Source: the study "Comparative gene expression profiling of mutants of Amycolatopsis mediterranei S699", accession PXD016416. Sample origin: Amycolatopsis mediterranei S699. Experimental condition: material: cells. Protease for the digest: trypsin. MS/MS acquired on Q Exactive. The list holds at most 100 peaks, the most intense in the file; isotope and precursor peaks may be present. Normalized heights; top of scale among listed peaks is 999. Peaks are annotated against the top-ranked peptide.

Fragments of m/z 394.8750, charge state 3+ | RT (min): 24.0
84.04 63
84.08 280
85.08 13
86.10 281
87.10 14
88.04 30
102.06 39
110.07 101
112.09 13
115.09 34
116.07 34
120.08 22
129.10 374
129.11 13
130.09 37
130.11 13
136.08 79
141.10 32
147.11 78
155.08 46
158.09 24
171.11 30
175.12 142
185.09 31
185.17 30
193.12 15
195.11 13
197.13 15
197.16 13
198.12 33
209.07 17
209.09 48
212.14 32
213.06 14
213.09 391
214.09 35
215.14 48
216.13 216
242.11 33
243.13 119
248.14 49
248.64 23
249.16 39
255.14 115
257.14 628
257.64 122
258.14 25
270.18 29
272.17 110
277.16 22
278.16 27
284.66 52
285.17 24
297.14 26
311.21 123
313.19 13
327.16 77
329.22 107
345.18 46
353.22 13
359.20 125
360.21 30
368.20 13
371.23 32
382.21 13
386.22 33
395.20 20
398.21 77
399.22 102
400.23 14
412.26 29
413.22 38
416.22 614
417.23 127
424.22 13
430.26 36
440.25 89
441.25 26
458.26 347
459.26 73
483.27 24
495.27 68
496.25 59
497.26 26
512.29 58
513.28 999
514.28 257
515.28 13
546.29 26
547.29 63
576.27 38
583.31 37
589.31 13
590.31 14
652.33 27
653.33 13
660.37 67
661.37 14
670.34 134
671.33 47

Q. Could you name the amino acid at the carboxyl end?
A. Arginine, R.

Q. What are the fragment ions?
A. y1 175.12, y2 272.17, y3 359.20, y4 416.22, y5 513.28, y5^2 257.14, b2 216.13, b3 329.22, b4 458.26, b5^2 278.16, b6 670.34, y1-NH3 158.09, y2-NH3 255.14, y4-H2O 398.21, y5-H2O 495.27, y5-NH3 496.25, y5-H2O^2 248.14, b2-H2O 198.12, b3-H2O 311.21, b4-H2O 440.25, b6-H2O 652.33, a4 430.26, internal PG 155.08, internal SP 185.09, internal PD 213.09, internal IE-CO 215.14, internal PGS 242.11, internal IE 243.13, internal KIE-H2O 353.22, internal KIE 371.23, immonium E-H2O 84.04, immonium K-NH3 84.08, immonium L/I 86.10, immonium D 88.04, immonium E 102.06, immonium R-NH3 112.09, immonium R 129.11, immonium K-NH3 M+1 85.08, immonium L/I M+1 87.10, internal PD M+1 214.09, y5-H2O^2 M+1 248.64, y5^2 M+1 257.64, y5^2 M+2 258.14, y3 M+1 360.21, y4 M+1 417.23, b4 M+1 459.26, y5-NH3 M+1 497.26, y5 M+1 514.28, y5 M+2 515.28, b6-H2O M+1 653.33

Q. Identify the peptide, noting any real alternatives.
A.
#1 SKIEPDPGSPR (99%)